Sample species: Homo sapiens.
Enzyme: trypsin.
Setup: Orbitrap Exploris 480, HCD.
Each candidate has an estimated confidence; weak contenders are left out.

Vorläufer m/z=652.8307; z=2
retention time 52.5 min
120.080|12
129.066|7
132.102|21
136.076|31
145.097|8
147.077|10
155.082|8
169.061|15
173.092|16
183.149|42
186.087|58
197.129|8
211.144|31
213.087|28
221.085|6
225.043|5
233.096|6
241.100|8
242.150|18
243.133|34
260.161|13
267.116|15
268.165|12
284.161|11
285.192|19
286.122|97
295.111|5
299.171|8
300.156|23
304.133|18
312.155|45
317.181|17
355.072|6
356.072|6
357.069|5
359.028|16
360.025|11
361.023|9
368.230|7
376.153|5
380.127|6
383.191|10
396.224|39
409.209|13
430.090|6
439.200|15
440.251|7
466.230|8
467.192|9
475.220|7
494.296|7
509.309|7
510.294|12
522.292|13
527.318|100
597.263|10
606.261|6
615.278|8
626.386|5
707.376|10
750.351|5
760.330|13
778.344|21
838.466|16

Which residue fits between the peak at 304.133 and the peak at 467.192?
A residue mass of 163.063, that of tyrosine (Y), matches the observed gap of 163.059.

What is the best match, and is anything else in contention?
ATMYPDVPIGQL 0.99

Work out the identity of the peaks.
[(132.102, "y1+"), (136.076, "immonium Y"), (145.097, "a2+"), (155.082, "b2-H2O+"), (173.092, "b2+"), (183.149, "int(PI-CO)"), (186.087, "int(GQ)"), (197.129, "int(VP)"), (211.144, "int(PI)"), (213.087, "int(PD)"), (233.096, "int(TM)"), (242.150, "y2-H2O+"), (243.133, "y2-NH3+"), (260.161, "y2+"), (267.116, "int(MY-CO)"), (268.165, "int(PIG)"), (286.122, "b3-H2O+"), (295.111, "int(MY)"), (299.171, "y3-H2O+"), (300.156, "y3-NH3+"), (304.133, "b3+"), (312.155, "int(PDV)"), (317.181, "y3+"), (376.153, "int(YPD)"), (396.224, "int(PIGQ)"), (409.209, "int(PDVP)"), (439.200, "a4+"), (467.192, "b4+"), (475.220, "int(YPDV)"), (510.294, "y5-NH3+"), (522.292, "int(PDVPI)"), (527.318, "y5+"), (626.386, "y6+"), (750.351, "a7+"), (760.330, "b7-H2O+"), (778.344, "b7+"), (838.466, "y8+")]

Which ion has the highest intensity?
m/z 527.318: y5+, the last 5 residues (PIGQL), charge 1+.

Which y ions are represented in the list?
y1, y2, y3, y5, y6 and y8.

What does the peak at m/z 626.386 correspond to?
The ion y6+ gives the peak at m/z 626.386; it corresponds to the last 6 residues (VPIGQL), charge 1+.

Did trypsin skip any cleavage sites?
The peptide contains none.